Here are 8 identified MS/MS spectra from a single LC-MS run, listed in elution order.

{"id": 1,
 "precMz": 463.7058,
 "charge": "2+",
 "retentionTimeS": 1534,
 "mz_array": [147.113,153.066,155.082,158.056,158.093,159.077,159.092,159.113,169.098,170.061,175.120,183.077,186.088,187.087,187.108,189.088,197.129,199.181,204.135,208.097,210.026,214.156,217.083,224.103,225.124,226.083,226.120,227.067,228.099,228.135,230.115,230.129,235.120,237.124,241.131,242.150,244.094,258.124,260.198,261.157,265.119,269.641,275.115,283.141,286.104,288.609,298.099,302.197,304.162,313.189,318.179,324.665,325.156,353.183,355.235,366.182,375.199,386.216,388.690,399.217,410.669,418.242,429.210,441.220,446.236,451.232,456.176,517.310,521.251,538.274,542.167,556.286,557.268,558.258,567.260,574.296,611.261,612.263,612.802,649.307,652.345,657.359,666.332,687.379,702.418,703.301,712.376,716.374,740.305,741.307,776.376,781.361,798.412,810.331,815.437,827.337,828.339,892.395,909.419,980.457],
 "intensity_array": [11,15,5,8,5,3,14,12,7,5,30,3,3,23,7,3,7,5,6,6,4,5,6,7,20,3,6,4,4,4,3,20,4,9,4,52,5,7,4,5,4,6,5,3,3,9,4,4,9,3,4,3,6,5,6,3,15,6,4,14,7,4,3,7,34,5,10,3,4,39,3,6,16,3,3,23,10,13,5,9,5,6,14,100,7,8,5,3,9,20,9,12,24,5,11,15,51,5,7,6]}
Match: VSEC(cam)FER - 90%
Precursor mass error: +0.7 ppm | Protein's organism: Chlamydomonas reinhardtii | Order taken from the database: none
Explained peaks: y1-NH3 at 158.093, a2 at 159.113, b2-H2O at 169.098, y1 at 175.120, b2 at 187.108, y2 at 304.162, y3 at 451.232, y4 at 611.261, y5 at 740.305, y6 at 827.337

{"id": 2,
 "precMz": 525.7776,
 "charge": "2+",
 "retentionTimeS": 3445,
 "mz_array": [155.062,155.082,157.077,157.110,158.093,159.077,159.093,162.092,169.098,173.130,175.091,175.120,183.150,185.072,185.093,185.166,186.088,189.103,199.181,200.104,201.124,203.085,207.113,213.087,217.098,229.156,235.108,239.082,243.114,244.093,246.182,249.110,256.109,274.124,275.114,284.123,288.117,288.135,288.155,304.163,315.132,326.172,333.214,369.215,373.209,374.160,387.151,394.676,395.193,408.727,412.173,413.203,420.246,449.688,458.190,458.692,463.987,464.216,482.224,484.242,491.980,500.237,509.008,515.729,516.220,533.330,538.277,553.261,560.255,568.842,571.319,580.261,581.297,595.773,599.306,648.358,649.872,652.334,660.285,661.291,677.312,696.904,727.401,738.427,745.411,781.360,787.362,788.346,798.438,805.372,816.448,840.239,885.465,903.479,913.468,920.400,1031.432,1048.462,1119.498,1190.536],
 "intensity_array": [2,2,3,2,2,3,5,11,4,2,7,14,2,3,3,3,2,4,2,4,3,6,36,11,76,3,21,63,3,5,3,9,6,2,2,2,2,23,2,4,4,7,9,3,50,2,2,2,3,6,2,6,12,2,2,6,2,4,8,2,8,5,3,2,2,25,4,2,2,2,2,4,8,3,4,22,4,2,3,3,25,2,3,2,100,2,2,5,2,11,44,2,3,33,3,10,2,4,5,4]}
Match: FSAPDLSSVK - 99%
Precursor mass error: +1.3 ppm | Protein's organism: Chlamydomonas reinhardtii | Order taken from the database: V9-K10
Explained peaks: int. SA at 159.077, int. AP at 169.098, int. LS-CO at 173.130, int. PD-CO at 185.093, int. LS at 201.124, a2 at 207.113, int. PD at 213.087, b2-H2O at 217.098, y2-NH3 at 229.156, b2 at 235.108, y2 at 246.182, int. APD at 284.123, b3-H2O at 288.135, int. LSS at 288.155, int. PDL at 326.172, y3 at 333.214, y7²⁺ at 373.209, y8²⁺ at 408.727, int. PDLS at 413.203, y4 at 420.246, int. PDLSS at 500.237, y5 at 533.330, int. PDLSSV at 599.306, y6 at 648.358, y7-H2O at 727.401, y7 at 745.411, b8-H2O at 787.362, y8-H2O at 798.438, b8 at 805.372, y8 at 816.448, y9-H2O at 885.465, y9 at 903.479

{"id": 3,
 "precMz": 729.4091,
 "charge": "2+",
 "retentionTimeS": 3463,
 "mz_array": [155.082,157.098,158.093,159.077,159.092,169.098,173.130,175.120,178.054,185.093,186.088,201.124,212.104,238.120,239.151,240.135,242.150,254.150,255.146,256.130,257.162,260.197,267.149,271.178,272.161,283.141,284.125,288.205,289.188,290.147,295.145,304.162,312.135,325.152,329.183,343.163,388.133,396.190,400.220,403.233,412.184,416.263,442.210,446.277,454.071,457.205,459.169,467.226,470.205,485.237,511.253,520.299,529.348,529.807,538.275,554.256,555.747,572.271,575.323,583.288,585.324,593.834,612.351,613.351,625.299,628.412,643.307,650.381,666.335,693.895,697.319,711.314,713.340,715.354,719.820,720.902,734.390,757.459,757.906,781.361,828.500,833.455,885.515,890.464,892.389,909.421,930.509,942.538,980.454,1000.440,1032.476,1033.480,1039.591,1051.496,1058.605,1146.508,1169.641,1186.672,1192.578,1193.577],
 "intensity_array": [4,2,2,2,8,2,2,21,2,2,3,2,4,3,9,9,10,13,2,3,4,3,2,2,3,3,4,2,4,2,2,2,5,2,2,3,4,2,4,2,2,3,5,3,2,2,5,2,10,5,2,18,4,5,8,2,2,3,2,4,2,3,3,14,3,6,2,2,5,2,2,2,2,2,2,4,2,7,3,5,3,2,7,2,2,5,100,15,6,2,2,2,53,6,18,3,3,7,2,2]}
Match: ASIQKPVTMVLDR - 99%
Precursor mass error: -2.4 ppm | Protein's organism: Chlamydomonas reinhardtii | Order taken from the database: T8-V10
Explained peaks: y1-NH3 at 158.093, b2 at 159.077, y1 at 175.120, b3-H2O at 254.150, b3 at 272.161, y2 at 290.147, int. SIQ at 329.183, b4 at 400.220, y3 at 403.233, y9²⁺ at 529.807, y10-NH3²⁺ at 585.324, y10²⁺ at 593.834, y11²⁺ at 650.381, y12²⁺ at 693.895, parent-NH3²⁺ at 720.902, y6 at 734.390, y7 at 833.455, y8 at 930.509, y9 at 1058.605, y10-NH3 at 1169.641, y10 at 1186.672

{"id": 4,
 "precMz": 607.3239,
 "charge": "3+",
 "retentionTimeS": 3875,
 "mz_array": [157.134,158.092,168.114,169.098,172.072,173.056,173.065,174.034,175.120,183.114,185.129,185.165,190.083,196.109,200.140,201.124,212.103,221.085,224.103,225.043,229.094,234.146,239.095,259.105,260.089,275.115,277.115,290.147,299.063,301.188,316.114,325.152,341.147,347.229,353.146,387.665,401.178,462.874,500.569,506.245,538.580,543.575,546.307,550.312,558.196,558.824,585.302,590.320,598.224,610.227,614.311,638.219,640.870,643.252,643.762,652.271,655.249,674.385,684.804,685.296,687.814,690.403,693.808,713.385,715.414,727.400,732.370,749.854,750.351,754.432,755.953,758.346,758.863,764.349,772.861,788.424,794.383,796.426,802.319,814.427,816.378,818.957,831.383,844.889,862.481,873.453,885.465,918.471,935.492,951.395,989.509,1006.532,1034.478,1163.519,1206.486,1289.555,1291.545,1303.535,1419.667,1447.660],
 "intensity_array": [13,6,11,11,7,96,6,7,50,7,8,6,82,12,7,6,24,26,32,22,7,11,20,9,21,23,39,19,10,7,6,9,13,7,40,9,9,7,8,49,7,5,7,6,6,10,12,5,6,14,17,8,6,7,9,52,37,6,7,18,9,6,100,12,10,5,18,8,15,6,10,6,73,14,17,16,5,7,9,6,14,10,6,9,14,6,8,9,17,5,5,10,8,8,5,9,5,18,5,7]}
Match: AKVDEAVTAFNNNVLSK - 90%
Precursor mass error: +1.3 ppm | Protein's organism: Chlamydomonas reinhardtii | Order taken from the database: A1-K2, V3-A6, N12-V14, S16-K17
Explained peaks: b2-NH3 at 183.114, b2 at 200.140, y2 at 234.146, y3 at 347.229, b6 at 614.311, y6 at 674.385, b7 at 713.385, y7 at 788.424, b8-H2O at 796.426, b8 at 814.427, b9 at 885.465, y8-NH3 at 918.471, y8 at 935.492, y9-NH3 at 989.509, y9 at 1006.532

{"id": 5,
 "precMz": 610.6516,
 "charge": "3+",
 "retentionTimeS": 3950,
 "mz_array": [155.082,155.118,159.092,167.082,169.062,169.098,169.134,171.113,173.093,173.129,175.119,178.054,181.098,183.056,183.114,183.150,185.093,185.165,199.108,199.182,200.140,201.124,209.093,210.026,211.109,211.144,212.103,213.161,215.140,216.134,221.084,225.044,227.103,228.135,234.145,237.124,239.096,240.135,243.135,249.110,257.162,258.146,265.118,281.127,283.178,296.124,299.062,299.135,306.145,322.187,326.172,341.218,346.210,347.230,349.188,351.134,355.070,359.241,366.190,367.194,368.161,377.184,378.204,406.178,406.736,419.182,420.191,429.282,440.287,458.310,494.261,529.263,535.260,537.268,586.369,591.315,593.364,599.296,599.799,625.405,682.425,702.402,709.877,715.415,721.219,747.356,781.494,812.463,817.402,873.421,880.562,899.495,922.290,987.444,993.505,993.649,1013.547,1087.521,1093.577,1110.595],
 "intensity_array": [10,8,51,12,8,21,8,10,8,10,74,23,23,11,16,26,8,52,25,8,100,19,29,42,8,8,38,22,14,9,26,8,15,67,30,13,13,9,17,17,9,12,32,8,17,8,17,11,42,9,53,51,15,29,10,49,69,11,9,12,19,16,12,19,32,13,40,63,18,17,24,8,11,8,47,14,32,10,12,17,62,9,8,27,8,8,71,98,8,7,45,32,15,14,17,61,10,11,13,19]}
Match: EPPAPLDPNSPEQVALR - 99%
Precursor mass error: +0.6 ppm | Protein's organism: Chlamydomonas reinhardtii | Order taken from the database: E1-P2, P3-D7, A15-L16
Explained peaks: y1 at 175.119, a2 at 199.108, b2-H2O at 209.093, b2 at 227.103, int. PNS-H2O at 281.127, int. PNS at 299.135, b3-H2O at 306.145, int. PLD at 326.172, y3 at 359.241, b4-H2O at 377.184, y7²⁺ at 406.736, y4 at 458.310, int. PAPLD at 494.261, int. PLDPN at 537.268, y5 at 586.369, int. PPAPLD at 591.315, y13-NH3²⁺ at 709.877, y6 at 715.415, y7 at 812.463, b8 at 817.402, y8 at 899.495, y9 at 1013.547, y10-NH3 at 1093.577, y10 at 1110.595

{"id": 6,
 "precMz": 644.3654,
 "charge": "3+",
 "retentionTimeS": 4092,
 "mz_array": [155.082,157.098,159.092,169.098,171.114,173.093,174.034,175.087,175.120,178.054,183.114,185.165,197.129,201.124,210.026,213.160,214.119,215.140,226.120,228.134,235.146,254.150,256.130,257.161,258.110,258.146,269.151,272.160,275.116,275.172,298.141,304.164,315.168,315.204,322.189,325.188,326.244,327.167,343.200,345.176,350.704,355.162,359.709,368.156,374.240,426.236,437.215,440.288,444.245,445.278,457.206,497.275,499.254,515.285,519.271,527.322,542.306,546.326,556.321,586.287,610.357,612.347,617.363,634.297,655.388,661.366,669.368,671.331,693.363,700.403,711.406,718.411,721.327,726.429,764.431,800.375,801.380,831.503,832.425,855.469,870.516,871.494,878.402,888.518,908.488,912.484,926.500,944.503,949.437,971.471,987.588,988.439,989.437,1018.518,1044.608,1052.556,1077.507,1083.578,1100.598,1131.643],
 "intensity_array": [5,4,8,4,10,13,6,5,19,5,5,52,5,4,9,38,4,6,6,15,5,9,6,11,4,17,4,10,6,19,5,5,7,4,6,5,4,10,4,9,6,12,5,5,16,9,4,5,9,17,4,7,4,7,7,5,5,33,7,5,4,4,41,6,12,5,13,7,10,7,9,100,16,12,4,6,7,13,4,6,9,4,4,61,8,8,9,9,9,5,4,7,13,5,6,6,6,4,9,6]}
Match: LVINSTTASGVGITATAVQK - 99%
Precursor mass error: +0.4 ppm | Protein's organism: Chlamydomonas reinhardtii | Order taken from the database: L1-V2, T6-A8, Q19-K20
Explained peaks: int. TA-H2O at 155.082, int. GV at 157.098, int. GI at 171.114, int. TA at 173.093, a2 at 185.165, int. IT-H2O at 197.129, b2 at 213.160, int. GVG at 214.119, int. IT at 215.140, int. IN at 228.134, int. GIT-H2O at 254.150, y2-H2O at 257.161, y2-NH3 at 258.146, int. GIT at 272.160, y2 at 275.172, int. INS at 315.168, b3 at 326.244, int. GITA at 343.200, int. TATA at 345.176, y7-H2O²⁺ at 350.704, y7²⁺ at 359.709, y3 at 374.240, b4 at 440.288, y4 at 445.278, b5 at 527.322, y5 at 546.326, b6-H2O at 610.357, y6 at 617.363, y7-H2O at 700.403, b7-H2O at 711.406, y7 at 718.411, y8 at 831.503, y9-NH3 at 871.494, y9 at 888.518, b10-H2O at 926.500, b10 at 944.503, y10 at 987.588, y11 at 1044.608, b12-NH3 at 1083.578, b12 at 1100.598, y12 at 1131.643

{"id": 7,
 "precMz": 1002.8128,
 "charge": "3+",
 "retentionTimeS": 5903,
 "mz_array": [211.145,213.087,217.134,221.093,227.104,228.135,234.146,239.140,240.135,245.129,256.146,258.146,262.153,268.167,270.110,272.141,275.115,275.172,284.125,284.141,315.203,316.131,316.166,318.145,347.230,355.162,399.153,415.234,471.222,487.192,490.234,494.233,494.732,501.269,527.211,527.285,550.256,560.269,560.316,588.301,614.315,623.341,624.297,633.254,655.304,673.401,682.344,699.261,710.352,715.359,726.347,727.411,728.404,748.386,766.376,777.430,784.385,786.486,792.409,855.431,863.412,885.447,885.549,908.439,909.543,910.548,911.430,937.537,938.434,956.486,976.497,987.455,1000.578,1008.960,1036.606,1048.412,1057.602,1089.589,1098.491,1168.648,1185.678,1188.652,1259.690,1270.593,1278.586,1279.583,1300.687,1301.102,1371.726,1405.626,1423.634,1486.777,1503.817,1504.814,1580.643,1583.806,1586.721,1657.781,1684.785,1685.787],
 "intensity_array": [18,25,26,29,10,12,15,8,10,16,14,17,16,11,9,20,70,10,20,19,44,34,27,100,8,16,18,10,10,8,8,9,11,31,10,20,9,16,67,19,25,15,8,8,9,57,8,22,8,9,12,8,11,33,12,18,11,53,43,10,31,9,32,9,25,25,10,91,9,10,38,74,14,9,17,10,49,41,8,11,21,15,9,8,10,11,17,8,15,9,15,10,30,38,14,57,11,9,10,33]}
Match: STGMIDSMEGGPFLPDADQGDVIIGQISR - 90%
Precursor mass error: +1.8 ppm | Protein's organism: Chlamydomonas reinhardtii | Order taken from the database: S1-I5, D6-L14, P15-D16, D18-Q19, G25-I27, S28-R29
Explained peaks: y2 at 262.153, int. PDA at 284.125, int. PDAD at 399.153, int. GPFL at 415.234, b5 at 490.234, int. PDADQ at 527.211, y5 at 560.316, y6 at 673.401, y7 at 786.486, y15²⁺ at 792.409, y8 at 885.549, y9 at 1000.578, b11-H2O at 1048.412, y10 at 1057.602, y12 at 1300.687, y13 at 1371.726, b14-H2O at 1405.626, b14 at 1423.634, y15 at 1583.806
Probably co-isolated: SLSPADAAAAAASNSSQPFAVLLDGNTEISK (3+), giving y2 at 234.146, y3 at 347.230, y7 at 748.386, b9 at 784.385, y8 at 863.412, y9 at 976.497, y11 at 1188.652, y12 at 1259.690, y14 at 1503.817

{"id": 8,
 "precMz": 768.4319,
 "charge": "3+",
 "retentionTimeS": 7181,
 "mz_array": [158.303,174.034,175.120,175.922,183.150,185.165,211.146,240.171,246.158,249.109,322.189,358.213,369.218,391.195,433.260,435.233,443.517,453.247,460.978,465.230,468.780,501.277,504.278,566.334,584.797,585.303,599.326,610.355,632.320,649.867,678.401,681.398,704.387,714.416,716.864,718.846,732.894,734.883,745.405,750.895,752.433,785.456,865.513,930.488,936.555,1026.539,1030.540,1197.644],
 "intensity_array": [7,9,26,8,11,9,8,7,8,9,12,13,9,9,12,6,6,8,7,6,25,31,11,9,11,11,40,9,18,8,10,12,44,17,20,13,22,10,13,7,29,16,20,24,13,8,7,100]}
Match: SPLAVAAAALAAVPGIGQLMPASAR - 99%
Precursor mass error: -4.0 ppm | Protein's organism: Chlamydomonas reinhardtii | Order taken from the database: S1-A4, V5-A7, A12-V13, P14-I16, G17-Q18, P21-S23
Explained peaks: y1 at 175.120, int. PL-CO at 183.150, int. PL at 211.146, y2 at 246.158, b4 at 369.218, int. PGIGQ at 453.247, y5 at 501.277, int. PGIGQL at 566.334, y12²⁺ at 599.326, b7 at 610.355, y6 at 632.320, b8 at 681.398, y7 at 745.405, b9 at 752.433, b10 at 865.513, y9 at 930.488, b11 at 936.555, y10-NH3 at 1026.539, y12 at 1197.644

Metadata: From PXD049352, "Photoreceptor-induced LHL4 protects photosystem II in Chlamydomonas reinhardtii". Sample from Chlamydomonas reinhardtii. The protease here was trypsin. Data acquired on Orbitrap Exploris 480.